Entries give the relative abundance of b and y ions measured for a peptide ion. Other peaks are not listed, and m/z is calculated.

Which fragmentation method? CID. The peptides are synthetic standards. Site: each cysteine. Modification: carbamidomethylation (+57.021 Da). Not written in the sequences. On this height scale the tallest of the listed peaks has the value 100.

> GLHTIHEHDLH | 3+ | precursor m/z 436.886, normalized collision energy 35
156.077 37 y1
171.113 4 b2
261.655 9 b5^2+
269.161 56 y2
308.172 13 b3
325.648 9 y5^2+
330.185 17 b6^2+
384.188 7 y3
394.178 15 y6^2+
394.706 22 b7^2+
409.219 9 b4
450.720 9 y7^2+
463.236 7 b8^2+
501.244 33 y8^2+
520.749 91 b9^2+
521.247 100 y4
522.303 11 b5
569.773 41 y9^2+
577.291 41 b10^2+
650.289 9 y5
659.362 7 b6
787.348 2 y6
788.405 4 b7

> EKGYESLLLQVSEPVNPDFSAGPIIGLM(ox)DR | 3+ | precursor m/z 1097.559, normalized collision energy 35
437.181 1 y3
465.758 2 y8^2+
607.287 30 y5
720.371 19 y6
752.877 25 y14^2+
787.409 1 b14^2+
807.388 6 b7
809.898 14 y15^2+
833.455 3 y7
836.943 3 b15^2+
893.965 9 b16^2+
907.959 100 y17^2+
920.472 9 b8
930.508 34 y8
942.491 3 b17^2+
972.480 18 y18^2+
987.529 55 y9
1000.005 3 b18^2+
1015.996 31 y19^2+
1033.556 22 b9
1058.566 20 y10
1065.530 47 y20^2+
1073.539 11 b19^2+
1117.055 3 b20^2+
1129.560 21 y21^2+
1145.598 27 y11
1152.573 11 b21^2+
1161.615 21 b10
1181.084 13 b22^2+
1186.102 19 y22^2+
1229.610 4 b23^2+
1242.644 16 y23^2+
1260.683 32 b11
1286.152 4 b24^2+
1292.667 13 y12
1299.186 2 y24^2+
1342.695 9 b25^2+
1347.715 10 b12
1371.205 3 b26^2+
1407.694 4 y13
1427.747 6 b27^2+
1476.758 39 b13
1488.755 2 y27^2+
1501.265 2 b28^2+
1504.746 30 y14
1517.266 2 y28^2+
1558.778 2 b29^2+
1618.789 11 y15
1672.879 5 b15
1786.922 10 b16
1814.911 6 y17

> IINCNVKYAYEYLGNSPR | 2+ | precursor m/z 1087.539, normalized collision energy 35
341.218 2 b3
359.204 3 y3
473.247 2 y4
501.249 1 b4
530.268 19 y5
538.781 3 b9^2+
585.283 2 y10^2+
615.292 4 b5
643.352 13 y6
666.815 3 y11^2+
714.360 17 b6
730.862 1 y12^2+
780.396 4 y13^2+
806.416 36 y7
837.418 2 y14^2+
842.455 4 b7
851.419 6 b14^2+
908.440 2 b15^2+
917.433 14 y15^2+
935.458 27 y8
974.455 25 y16^2+
1005.519 21 b8
1030.997 12 y17^2+
1076.556 7 b9
1098.521 35 y9
1169.559 68 y10
1239.619 7 b10
1332.622 100 y11
1368.662 8 b11
1460.717 71 y12
1531.725 4 b12
1559.785 14 y13
1644.809 7 b13
1673.828 6 y14
1701.830 1 b14
1815.873 2 b15
1833.859 2 y15
1902.906 2 b16
1947.902 1 y16

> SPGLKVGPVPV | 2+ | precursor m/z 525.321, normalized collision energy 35
215.139 52 y2
242.114 1 b3
355.198 3 b4
404.768 1 y8^2+
411.260 1 y4
418.255 2 b9^2+
466.782 11 b10^2+
468.282 3 y5
481.805 5 y10^2+
483.293 2 b5
567.350 2 y6
582.361 3 b6
639.382 2 b7
695.445 8 y7
835.504 100 b9
865.551 5 y9